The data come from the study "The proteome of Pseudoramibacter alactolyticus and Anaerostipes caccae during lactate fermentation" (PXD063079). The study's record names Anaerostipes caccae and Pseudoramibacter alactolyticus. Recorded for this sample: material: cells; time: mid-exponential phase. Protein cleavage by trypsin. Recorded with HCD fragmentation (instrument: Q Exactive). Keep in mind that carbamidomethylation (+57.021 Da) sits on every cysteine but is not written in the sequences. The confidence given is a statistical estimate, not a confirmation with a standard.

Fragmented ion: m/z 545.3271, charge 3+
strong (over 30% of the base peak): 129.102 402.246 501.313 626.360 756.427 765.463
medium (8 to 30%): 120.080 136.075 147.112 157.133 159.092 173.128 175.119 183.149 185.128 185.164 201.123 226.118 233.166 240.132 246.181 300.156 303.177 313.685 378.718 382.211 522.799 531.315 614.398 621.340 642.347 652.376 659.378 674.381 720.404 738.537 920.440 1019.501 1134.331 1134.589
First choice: IGRLPIDIPQGVEVK
Est. probability: 90%
Modified residues: none | Formula: C74H128N20O21 | Monoisotopic mass: 1632.9563 Da | Error: +1.9 ppm | Bond coverage: 6 of 14 | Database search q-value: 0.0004 | From protein: Large ribosomal subunit protein uL6 (rplF, B0MGV2) | Protein's organism: Anaerostipes caccae | Measured neutral mass: 1632.959 Da | Order taken from the database: I1-D7, G11-E13
Marked peaks: 765.463 -> b7, 756.427 -> y7, 129.102 -> y1-H2O, 378.718 -> y7^2, 147.112 -> y1, 531.315 -> y5, 246.181 -> y2, 642.347 -> y6-NH3, 659.378 -> y6, 382.211 -> internal-PQGV